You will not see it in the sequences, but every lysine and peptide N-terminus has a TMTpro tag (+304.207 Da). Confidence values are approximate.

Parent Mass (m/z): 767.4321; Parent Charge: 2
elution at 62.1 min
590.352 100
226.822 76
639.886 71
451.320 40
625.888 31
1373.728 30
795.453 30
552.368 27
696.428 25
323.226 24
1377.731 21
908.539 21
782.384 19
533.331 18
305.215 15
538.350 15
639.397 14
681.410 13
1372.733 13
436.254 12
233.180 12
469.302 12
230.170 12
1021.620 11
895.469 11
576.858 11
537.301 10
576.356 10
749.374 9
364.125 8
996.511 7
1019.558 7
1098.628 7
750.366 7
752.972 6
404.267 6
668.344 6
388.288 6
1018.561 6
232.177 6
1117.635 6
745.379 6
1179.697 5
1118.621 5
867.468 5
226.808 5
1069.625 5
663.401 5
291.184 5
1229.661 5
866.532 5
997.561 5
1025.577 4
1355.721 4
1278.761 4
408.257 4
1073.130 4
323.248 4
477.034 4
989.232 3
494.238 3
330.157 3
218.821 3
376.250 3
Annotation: 451.320 -> y1+ +K | 538.350 -> y2+ +S | 639.397 -> y3+ +T | 866.532 -> y5+ +NI | 997.561 -> y6+ +M | 436.254 -> b1+ +M | 537.301 -> b2+ +T | 668.344 -> b3+ +M | 782.384 -> b4+ +N | 895.469 -> b5+ +I | 996.511 -> b6+ +T | 408.257 -> a1+ | 867.468 -> a5+ | 305.215 -> tag ion
Putative peptide: MTMNITSK (confidence 0.99)
Modified residues: only the fixed ones
Theoretical neutral mass: 1532.8552 Da
Precursor mass error: -3.6 ppm
Cleavages seen: 7 of 7
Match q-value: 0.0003

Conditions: Digested with trypsin. The mass spectrometer was Orbitrap Fusion Lumos.